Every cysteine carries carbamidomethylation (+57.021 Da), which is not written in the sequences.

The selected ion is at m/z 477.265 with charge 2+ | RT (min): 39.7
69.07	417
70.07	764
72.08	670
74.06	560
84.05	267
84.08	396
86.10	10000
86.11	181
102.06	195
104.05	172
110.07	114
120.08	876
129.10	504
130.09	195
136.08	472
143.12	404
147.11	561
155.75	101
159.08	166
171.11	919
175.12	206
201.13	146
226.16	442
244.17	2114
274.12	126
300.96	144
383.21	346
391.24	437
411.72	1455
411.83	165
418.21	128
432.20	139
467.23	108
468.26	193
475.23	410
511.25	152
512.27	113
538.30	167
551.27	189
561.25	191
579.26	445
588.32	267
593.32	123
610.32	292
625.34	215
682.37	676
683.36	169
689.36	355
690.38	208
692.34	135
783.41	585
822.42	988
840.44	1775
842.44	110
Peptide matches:
* IGTGSFFPK (prob. 99%)
Molecular formula: C46H68N10O12; Bonds covered: 7 of 8; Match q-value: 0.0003; Protein's organism: Homo sapiens; Residues whose order the peaks leave open: S5-F6
Identified fragments: 147.11 [y1]; 244.17 [y2]; 391.24 [y3]; 625.34 [y5]; 682.37 [y6]; 783.41 [y7]; 840.44 [y8]; 171.11 [b2]; 129.10 [y1-H2O]; 130.09 [y1-NH3]; 226.16 [y2-H2O]; 383.21 [y7-H2O++]; 822.42 [y8-H2O]; 411.72 [y8-H2O++]; 692.34 [b7-H2O]; 143.12 [a2]; 468.26 [prec-H2O++]; 159.08 [GT internal]; 70.07 [Imm-P]; 74.06 [Imm-T]; 84.08 [Imm-K-NH3]; 86.10 [Imm-L/I]; 120.08 [Imm-F]

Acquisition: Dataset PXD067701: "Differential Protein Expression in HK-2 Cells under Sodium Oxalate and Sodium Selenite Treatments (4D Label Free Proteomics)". Sample source (organism): Homo sapiens. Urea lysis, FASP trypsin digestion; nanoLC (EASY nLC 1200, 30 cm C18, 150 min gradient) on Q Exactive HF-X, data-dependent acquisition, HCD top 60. Recorded for this sample: strain: HK-2; material: cells; treatment: sodium oxalate. The proteins underwent trypsin digestion. Fragmentation mode: HCD.